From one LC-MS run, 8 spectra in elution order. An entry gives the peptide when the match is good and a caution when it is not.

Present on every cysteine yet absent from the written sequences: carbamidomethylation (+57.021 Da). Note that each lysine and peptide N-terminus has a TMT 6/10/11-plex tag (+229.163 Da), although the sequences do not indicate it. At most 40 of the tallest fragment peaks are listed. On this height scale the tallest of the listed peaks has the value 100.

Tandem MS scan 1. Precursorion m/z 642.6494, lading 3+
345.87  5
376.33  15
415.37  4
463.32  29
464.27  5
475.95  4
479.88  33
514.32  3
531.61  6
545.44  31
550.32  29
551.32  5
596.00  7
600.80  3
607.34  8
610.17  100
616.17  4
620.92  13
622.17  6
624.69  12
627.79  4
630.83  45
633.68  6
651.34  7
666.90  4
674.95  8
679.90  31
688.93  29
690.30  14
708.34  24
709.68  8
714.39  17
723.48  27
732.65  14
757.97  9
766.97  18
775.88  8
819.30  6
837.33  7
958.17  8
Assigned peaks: y1 +K (376.33), y2 +S (463.32), y3 +S (550.32), y4 +T (651.34), y5 +G (708.34), y6 +E (837.33), b2 +FH (514.32), b5²⁺ +ADE (415.37), b6²⁺ +E (479.88), b7²⁺ +M (545.44), b8²⁺ +E (610.17), b10²⁺ +GT (688.93), b11²⁺ +S (732.65), y5-H2O (690.30), b8-H2O²⁺ (600.80), b10-H2O²⁺ (679.90), b11-H2O²⁺ (723.48), b12-H2O²⁺ or y12-NH3²⁺ (766.97), y2 isotope (464.27), y3 isotope (551.32)
Proposed peptides: {"FHADEEMEGTSSK": "near certain"}
Modifications: only the fixed ones; Elemental formula: C76[13C]8H130N18[15N]2O29S; Explained intensity: 69%; Cleavages seen: 9 of 12; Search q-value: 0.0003; Protein's organism: Homo sapiens; Precursor neutral mass: 1924.926 Da

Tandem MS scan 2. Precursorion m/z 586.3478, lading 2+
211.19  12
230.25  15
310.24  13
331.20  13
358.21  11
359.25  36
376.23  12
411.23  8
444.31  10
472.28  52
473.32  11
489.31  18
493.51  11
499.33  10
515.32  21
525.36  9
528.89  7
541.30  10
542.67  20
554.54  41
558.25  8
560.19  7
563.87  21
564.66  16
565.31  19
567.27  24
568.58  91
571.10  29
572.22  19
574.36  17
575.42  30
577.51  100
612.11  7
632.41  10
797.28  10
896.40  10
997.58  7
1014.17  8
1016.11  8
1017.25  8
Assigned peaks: b1 +E (359.25), b2 +L (472.28), b5 +DPI (797.28), b6 +V (896.40), b7 +T (997.58), y3-NH3 (358.21), y5-H2O (567.27), a1 (331.20), a2 (444.31), precursor-H2O²⁺ (577.51), b2 isotope (473.32)
Proposed peptides: {"ELDPIVTR": "likely", "EIDPIVTR": "long shot"}
Precursor neutral mass: 1170.681 Da

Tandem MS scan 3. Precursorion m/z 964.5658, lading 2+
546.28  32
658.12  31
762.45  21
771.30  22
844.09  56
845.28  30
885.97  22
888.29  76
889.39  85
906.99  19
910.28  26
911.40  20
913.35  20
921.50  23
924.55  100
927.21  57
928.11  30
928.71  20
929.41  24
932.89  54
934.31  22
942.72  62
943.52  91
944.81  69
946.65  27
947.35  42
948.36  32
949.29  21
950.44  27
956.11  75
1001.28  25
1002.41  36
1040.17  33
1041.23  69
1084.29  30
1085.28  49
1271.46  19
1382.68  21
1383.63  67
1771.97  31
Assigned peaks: y6 (888.29), y7 +L (1001.28), y11 (1382.68), b3 +TNT (546.28), b5 +PQ (771.30), b7 +GV (927.21), b8 +L (1040.17), b7-NH3 (910.28), b7 isotope (928.11)
Proposed peptides: {"TNTPQGVLPSSQLK": "very likely"}
Modifications: only the fixed ones; Elemental formula: C79[13C]8H148N20[15N]2O26; Explained intensity: 20%; Cleavages seen: 4 of 13; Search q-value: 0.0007; Protein's organism: Homo sapiens; Precursor neutral mass: 1927.117 Da

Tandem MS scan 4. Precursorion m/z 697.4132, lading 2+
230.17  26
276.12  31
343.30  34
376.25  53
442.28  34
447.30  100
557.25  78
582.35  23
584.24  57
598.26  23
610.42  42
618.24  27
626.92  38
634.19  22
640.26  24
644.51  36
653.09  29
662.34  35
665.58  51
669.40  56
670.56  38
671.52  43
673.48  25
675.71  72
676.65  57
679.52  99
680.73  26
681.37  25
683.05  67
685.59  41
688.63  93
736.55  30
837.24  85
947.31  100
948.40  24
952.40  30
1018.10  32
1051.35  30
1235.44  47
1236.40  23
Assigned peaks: y1 +K (376.25), y2 +A (447.30), y5 +FQD (837.24), y6 +D (952.40), y7 +V (1051.35), b1 +L (343.30), b2 +V (442.28), b3 +D (557.25), b6 +FQD (947.31), precursor-H2O²⁺ (688.63), b6 isotope (948.40)
Proposed peptides: {"LVDFQDAK": "very likely"}
Modifications: only the fixed ones; Elemental formula: C58[13C]8H106N12[15N]2O18; Explained intensity: 37%; Cleavages seen: 5 of 7; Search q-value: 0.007; Protein's organism: Homo sapiens; Precursor neutral mass: 1392.812 Da

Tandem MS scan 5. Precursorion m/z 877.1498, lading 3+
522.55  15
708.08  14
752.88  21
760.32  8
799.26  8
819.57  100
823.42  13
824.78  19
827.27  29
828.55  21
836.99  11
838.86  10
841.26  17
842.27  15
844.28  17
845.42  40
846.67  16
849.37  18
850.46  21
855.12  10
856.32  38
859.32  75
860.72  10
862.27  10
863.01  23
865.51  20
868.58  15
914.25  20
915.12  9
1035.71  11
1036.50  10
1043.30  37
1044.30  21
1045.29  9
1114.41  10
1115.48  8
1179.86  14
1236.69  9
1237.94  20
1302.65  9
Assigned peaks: y7 (1043.30), y8 +A (1114.41), y10 +ST (1302.65), y18²⁺ (1035.71), b6 (827.27), b7 +S (914.25), b19²⁺ (1179.86), y5 or a6 (799.26), b7 isotope (915.12), y7 isotope (1044.30), y8 isotope (1115.48)
Proposed peptides: {"ENSPAVSPTTNSTAPFGLKPR": "very likely"}
Modifications: only the fixed ones; Elemental formula: C110[13C]8H191N29[15N]2O36; Explained intensity: 22%; Cleavages seen: 7 of 20; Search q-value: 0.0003; Protein's organism: Homo sapiens; Precursor neutral mass: 2628.428 Da

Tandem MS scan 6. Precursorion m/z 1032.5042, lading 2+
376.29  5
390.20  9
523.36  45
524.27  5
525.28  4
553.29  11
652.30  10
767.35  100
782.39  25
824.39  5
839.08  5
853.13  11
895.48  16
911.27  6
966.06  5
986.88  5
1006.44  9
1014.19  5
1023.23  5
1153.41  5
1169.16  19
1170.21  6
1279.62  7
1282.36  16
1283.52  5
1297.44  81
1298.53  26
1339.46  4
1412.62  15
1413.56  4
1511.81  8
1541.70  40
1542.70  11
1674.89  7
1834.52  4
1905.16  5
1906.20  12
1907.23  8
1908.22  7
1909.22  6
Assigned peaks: y1 +K (376.29), y2 +F (523.36), y5 +GSD (782.39), y6 +I (895.48), y10 (1297.44), y11 +D (1412.62), y12 +V (1511.81), y13 +Y (1674.89), b1 +C (390.20), b2 +Y (553.29), b3 +V (652.30), b4 +D (767.35), b5 +G (824.39), b6 +S (911.27), b9 +EEI (1282.36), b10 +G (1339.46), b12 +SD (1541.70), y7-H2O (1006.44), y10-H2O (1279.62), y2 isotope (524.27), b9 isotope (1283.52), y10 isotope (1298.53), y11 isotope (1413.56), b12 isotope (1542.70)
Proposed peptides: {"CYVDGSEEIGSDFK": "near certain"}
Modifications: only the fixed ones; Elemental formula: C84[13C]8H140N18[15N]2O31S; Explained intensity: 81%; Cleavages seen: 11 of 13; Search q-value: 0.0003; Protein's organism: Homo sapiens; Precursor neutral mass: 2062.994 Da

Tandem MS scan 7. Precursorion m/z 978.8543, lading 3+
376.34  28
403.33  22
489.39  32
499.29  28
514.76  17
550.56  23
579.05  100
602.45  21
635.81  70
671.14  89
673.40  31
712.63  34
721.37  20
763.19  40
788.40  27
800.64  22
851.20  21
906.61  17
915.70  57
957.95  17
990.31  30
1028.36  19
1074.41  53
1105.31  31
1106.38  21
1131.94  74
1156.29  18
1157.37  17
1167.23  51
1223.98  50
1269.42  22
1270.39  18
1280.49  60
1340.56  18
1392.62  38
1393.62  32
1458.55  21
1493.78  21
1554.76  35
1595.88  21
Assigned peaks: y1 +K (376.34), y2 +L (489.39), y3 +L (602.45), y4 +A (673.40), y5 +D (788.40), y7 +SD (990.31), y8 +D (1105.31), y11 +GTE (1392.62), y12 +T (1493.78), b9 (1028.36), b9²⁺ (514.76), b10²⁺ +A (550.56), b11²⁺ +G (579.05), b12 +I (1269.42), b12²⁺ (635.81), b13 +A (1340.56), b13²⁺ (671.14), b14²⁺ +T (721.37), b16²⁺ +TG (800.64), b17²⁺ +T (851.20), b18²⁺ +E (915.70), b21²⁺ +DSD (1074.41), b22²⁺ +D (1131.94), b23²⁺ +A (1167.23), b24²⁺ +L (1223.98), b25²⁺ +L (1280.49), b18-H2O²⁺ (906.61), y8 isotope (1106.38), b12 isotope (1270.39), y11 isotope (1393.62)
Proposed peptides: {"RAAAASAAEAGIATTGTEDSDDALLK": "near certain"}
Modifications: only the fixed ones; Elemental formula: C117[13C]8H210N32[15N]2O46; Explained intensity: 81%; Cleavages seen: 16 of 25; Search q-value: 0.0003; Protein's organism: Homo sapiens; Precursor neutral mass: 2933.541 Da

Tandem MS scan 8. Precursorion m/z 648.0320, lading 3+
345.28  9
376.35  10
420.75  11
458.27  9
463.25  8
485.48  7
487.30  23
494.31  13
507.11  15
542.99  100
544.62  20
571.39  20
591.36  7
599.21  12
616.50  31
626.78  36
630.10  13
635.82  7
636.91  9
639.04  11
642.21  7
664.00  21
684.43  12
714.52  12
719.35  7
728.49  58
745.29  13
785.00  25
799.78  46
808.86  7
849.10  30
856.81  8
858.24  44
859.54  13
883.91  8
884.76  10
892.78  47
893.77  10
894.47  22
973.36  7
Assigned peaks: y5 (616.50), y6 +E (745.29), y7 +L (858.24), y8 +D (973.36), y10²⁺ +RE (630.10), y13²⁺ +IIL (799.78), b1 +D (345.28), b2 +I (458.27), b3 +I (571.39), b4 +L (684.43), b6²⁺ +RE (485.48), b7²⁺ +D (542.99), b9²⁺ +LE (664.00), b10²⁺ +E (728.49), b11²⁺ +L (785.00), b12²⁺ +Q (849.10), b13²⁺ +A (884.76), b10-H2O²⁺ (719.35), b5²⁺ or y7-H2O²⁺ (420.75), y4 or y8²⁺ (487.30), b8²⁺ or y5-NH3 (599.21), precursor-H2O³⁺ (642.21)
Proposed peptides: {"DIILREDLEELQAR": "near certain"}
Modifications: only the fixed ones; Elemental formula: C81[13C]4H145N22[15N]O28; Explained intensity: 66%; Cleavages seen: 12 of 13; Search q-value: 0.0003; Protein's organism: Homo sapiens; Precursor neutral mass: 1941.074 Da

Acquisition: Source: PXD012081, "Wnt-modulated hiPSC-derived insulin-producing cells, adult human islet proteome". Species sampled: Homo sapiens. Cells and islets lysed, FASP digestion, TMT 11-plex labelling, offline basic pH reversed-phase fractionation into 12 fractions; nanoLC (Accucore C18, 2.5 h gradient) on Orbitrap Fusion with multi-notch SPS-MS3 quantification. Sample conditions: run type: fraction series; material: hiPSC-derived pancreatic endocrine cells and adult pancreatic islets (mixed in TMT pool); extract: basic pH reversed-phase peptide fraction. Digestion was done with trypsin. Precursors were fragmented using CID; instrument: Orbitrap Fusion. Low-resolution MS/MS; allow 0.5 m/z on fragment masses.